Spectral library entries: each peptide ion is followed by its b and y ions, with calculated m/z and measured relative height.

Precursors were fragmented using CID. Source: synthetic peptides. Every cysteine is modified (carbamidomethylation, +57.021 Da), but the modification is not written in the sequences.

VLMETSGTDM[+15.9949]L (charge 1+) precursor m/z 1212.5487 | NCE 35
394.16  4 "y3"
473.24  5 "b4"
495.21  5 "y4"
552.23  8 "y5"
574.29  8 "b5"
639.27  69 "y6"
661.32  13 "b6"
718.34  13 "b7"
740.31  68 "y7"
819.39  21 "b8"
869.36  28 "y8"
934.42  76 "b9"
1000.40  68 "y9"
1081.45  100 "b10"
1113.48  4 "y10"

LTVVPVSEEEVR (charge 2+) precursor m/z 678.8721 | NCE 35
215.14  1 "b2"
314.21  6 "b3"
413.28  20 "b4"
472.74  6 "y8²⁺"
522.27  5 "y9²⁺"
571.81  1 "y10²⁺"
609.40  2 "b6"
661.32  2 "y5"
748.35  3 "y6"
847.42  1 "y7"
944.47  100 "y8"
1043.54  8 "y9"
1142.61  5 "y10"

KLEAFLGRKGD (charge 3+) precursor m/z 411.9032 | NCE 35
266.65  1 "y5²⁺"
323.19  4 "y6²⁺"
396.72  3 "y7²⁺"
432.24  8 "y8²⁺"
442.27  1 "b4"
496.76  27 "y9²⁺"
532.28  11 "y5"
553.30  100 "y10²⁺"
589.33  3 "b5"
645.37  4 "y6"
792.44  1 "y7"
863.47  1 "y8"

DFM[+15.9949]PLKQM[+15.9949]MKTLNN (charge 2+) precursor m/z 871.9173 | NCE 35
360.19  2 "y3"
410.14  6 "b3"
461.24  2 "y4"
507.19  2 "b4"
589.33  5 "y5"
618.83  2 "y10²⁺"
620.27  6 "b5"
641.80  2 "b10²⁺"
667.35  16 "y11²⁺"
692.33  14 "b11²⁺"
720.37  7 "y6"
740.87  30 "y12²⁺"
748.37  28 "b6"
748.87  21 "b12²⁺"
805.89  67 "b13²⁺"
814.40  100 "y13²⁺"
995.46  5 "y8"
1023.46  5 "b8"
1123.56  5 "y9"
1154.50  5 "b9"
1282.60  5 "b10"
1333.70  9 "y11"
1383.65  2 "b11"
1496.73  1 "b12"

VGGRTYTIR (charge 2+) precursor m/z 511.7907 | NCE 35
157.10  6 "b2"
175.12  57 "y1"
214.12  3 "b3"
288.20  11 "y2"
370.22  23 "b4"
389.25  14 "y3"
405.24  3 "y6²⁺"
424.73  3 "b8²⁺"
433.75  11 "y7²⁺"
462.26  14 "y8²⁺"
471.27  9 "b5"
552.31  23 "y4"
634.33  14 "b6"
653.36  63 "y5"
735.38  40 "b7"
848.46  100 "b8"
866.48  14 "y7"

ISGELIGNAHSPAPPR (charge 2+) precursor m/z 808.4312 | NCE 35
258.14  1 "b3"
272.17  2 "y2"
369.22  26 "y3"
387.19  13 "b4"
440.26  2 "y4"
500.27  16 "b5"
502.26  3 "y10²⁺"
537.31  47 "y5"
558.80  7 "y11²⁺"
613.36  8 "b6"
615.34  15 "y12²⁺"
624.35  54 "y6"
670.38  4 "b7"
679.86  6 "y13²⁺"
708.37  21 "y14²⁺"
751.89  19 "y15²⁺"
761.41  33 "y7"
784.42  3 "b8"
832.44  16 "y8"
855.46  6 "b9"
946.49  16 "y9"
992.52  32 "b10"
1003.51  100 "y10"
1079.55  35 "b11"
1116.59  34 "y11"
1176.60  1 "b12"
1229.67  11 "y12"
1247.64  30 "b13"
1441.74  1 "b15"

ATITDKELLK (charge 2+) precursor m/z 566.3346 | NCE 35
173.09  3 "b2"
260.20  7 "y2"
373.28  16 "y3"
387.22  6 "b4"
423.75  17 "y7²⁺"
480.29  100 "y8²⁺"
502.32  19 "y4"
530.82  34 "y9²⁺"
630.42  37 "y5"
745.45  29 "y6"
759.39  13 "b7"
846.49  80 "y7"
872.47  19 "b8"
959.58  24 "y8"
985.56  23 "b9"

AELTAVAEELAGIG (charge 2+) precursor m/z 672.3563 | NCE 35
317.18  3 "y4"
415.22  5 "b4"
430.27  5 "y5"
486.26  11 "b5"
559.31  34 "y6"
585.32  100 "b6"
656.36  26 "b7"
688.35  21 "y7"
759.39  95 "y8"
785.40  24 "b8"
858.46  13 "y9"
914.45  11 "b9"
929.49  5 "y10"
1027.53  5 "b10"
1030.54  3 "y11"
1098.57  13 "b11"
1155.59  42 "b12"

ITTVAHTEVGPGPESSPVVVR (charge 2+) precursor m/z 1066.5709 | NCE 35
373.26  1 "y3"
486.29  2 "b5"
569.38  9 "y5"
623.35  7 "b6"
640.35  1 "y13²⁺"
656.41  3 "y6"
724.40  7 "b7"
738.87  1 "b15²⁺"
743.44  11 "y7"
823.93  18 "y16²⁺"
830.91  2 "b17²⁺"
853.44  17 "b8"
859.45  10 "y17²⁺"
872.48  2 "y8"
880.45  2 "b18²⁺"
908.98  3 "y18²⁺"
952.51  36 "b9"
959.51  7 "y19²⁺"
969.54  10 "y9"
1009.53  29 "b10"
1010.03  10 "y20²⁺"
1026.56  9 "y10"
1106.58  2 "b11"
1123.61  52 "y11"
1163.61  5 "b12"
1180.63  100 "y12"
1279.70  33 "y13"
1389.70  7 "b14"
1408.74  26 "y14"
1476.73  2 "b15"
1509.79  31 "y15"
1563.76  4 "b16"
1646.85  11 "y16"
1717.89  6 "y17"
1759.89  3 "b18"
1858.95  2 "b19"
1958.02  4 "b20"

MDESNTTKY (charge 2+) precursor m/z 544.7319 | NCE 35
182.08  47 "y1"
247.07  47 "b2"
310.18  28 "y2"
313.66  1 "y5²⁺"
376.12  26 "b3"
411.22  19 "y3"
421.70  2 "y7²⁺"
454.19  25 "b8²⁺"
463.15  12 "b4"
479.21  2 "y8²⁺"
512.27  23 "y4"
577.19  11 "b5"
626.31  20 "y5"
678.24  14 "b6"
713.35  57 "y6"
779.29  37 "b7"
842.39  88 "y7"
907.38  100 "b8"
957.42  62 "y8"

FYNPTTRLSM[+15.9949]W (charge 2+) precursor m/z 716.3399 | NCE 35
311.14  17 "b2"
352.13  12 "y2"
425.18  22 "b3"
439.16  9 "y3"
455.73  2 "y7²⁺"
504.25  7 "y8²⁺"
540.78  1 "b9²⁺"
552.25  19 "y4"
561.27  35 "y9²⁺"
614.29  27 "b10²⁺"
623.28  2 "b5"
642.81  6 "y10²⁺"
708.35  7 "y5"
809.40  8 "y6"
880.43  9 "b7"
910.45  5 "y7"
993.52  23 "b8"
1007.50  100 "y8"
1080.55  18 "b9"
1121.54  38 "y9"
1227.58  7 "b10"

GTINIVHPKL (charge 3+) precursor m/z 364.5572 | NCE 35
130.60  3 "y2²⁺"
159.08  9 "b2"
297.19  2 "y5²⁺"
353.73  1 "y6²⁺"
410.76  22 "y7²⁺"
467.30  100 "y8²⁺"
480.78  1 "b9²⁺"